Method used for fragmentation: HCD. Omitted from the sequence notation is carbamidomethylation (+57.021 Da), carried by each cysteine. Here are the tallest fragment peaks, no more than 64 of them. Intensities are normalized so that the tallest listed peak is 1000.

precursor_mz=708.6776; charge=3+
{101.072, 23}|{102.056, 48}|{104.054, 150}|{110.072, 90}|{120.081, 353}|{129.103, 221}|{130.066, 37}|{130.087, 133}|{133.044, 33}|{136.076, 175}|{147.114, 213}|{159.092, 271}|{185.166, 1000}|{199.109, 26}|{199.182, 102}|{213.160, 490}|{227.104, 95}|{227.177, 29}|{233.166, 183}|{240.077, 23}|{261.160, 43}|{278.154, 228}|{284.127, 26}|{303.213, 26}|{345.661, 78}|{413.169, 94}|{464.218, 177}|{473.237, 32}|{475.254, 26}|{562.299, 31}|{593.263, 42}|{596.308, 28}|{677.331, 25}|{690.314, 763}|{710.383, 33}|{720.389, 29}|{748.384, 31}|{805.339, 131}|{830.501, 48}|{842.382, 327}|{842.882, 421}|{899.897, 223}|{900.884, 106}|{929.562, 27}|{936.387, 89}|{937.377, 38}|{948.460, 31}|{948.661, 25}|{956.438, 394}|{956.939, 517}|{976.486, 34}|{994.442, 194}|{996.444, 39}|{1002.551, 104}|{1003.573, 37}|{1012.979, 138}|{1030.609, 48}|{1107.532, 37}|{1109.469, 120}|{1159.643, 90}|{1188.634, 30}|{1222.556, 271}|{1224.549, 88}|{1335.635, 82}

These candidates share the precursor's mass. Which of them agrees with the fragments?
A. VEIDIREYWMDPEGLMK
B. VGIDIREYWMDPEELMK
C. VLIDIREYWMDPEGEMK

VLIDIREYWMDPEGEMK, choice C.

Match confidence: 99%
Identified fragments: Imm-E at 102.06, Imm-M at 104.05, y1-H2O at 129.10, y1-NH3 at 130.09, Imm-Y at 136.08, y1 at 147.11, Imm-W at 159.09, a2 at 185.17, int(PE-CO) at 199.11, int(LI-CO) at 199.18, b2 at 213.16, int(PE) at 227.10, int(LI) at 227.18, y2 at 278.15, int(PEG) at 284.13, y6++ at 345.66, int(PEGE) at 413.17, y4 at 464.22, int(IREY) at 562.30, y5 at 593.26, y6 at 690.31, y7 at 805.34, y13++ at 842.38, y13++ isotope at 842.88, y14++ at 899.90, y8 at 936.39, y15++ at 956.44, y15++ isotope at 956.94, y16++ at 1012.98, b9 at 1188.63